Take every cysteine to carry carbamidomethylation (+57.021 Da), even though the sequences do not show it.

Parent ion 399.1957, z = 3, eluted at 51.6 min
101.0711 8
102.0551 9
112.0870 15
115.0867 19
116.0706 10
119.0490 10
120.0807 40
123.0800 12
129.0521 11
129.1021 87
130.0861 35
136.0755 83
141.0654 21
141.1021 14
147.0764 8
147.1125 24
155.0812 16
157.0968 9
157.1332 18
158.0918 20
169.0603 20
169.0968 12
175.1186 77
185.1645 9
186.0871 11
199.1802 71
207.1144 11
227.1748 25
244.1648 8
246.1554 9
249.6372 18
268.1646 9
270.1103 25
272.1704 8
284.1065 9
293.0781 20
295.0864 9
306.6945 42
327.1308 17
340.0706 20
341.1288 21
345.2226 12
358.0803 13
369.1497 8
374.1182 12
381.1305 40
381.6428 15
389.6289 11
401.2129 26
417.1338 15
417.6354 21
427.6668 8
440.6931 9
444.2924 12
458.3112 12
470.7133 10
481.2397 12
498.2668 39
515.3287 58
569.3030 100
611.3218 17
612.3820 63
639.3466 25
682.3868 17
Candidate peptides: {"AAISGENAGLVR plus a calcium ion in place of two protons (+37.947 Da), site not determined": 0.40}
Precursor neutral mass: 1194.565 Da
Fragment matches:
y1+: 175.1186
y4+: 444.2924
y5+: 515.3287
y9++: 470.7133
y1-NH3+: 158.0918
a2+: 115.0867
R-NH3 immonium: 112.0870

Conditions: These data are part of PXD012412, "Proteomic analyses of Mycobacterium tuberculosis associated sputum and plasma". Species listed for the study: Mycobacterium tuberculosis and Homo sapiens. Conditions of this sample: material: blood plasma; extract: FASP tryptic digest. Protein cleavage by trypsin. Peptides were fragmented with HCD and the spectra were recorded on Q Exactive.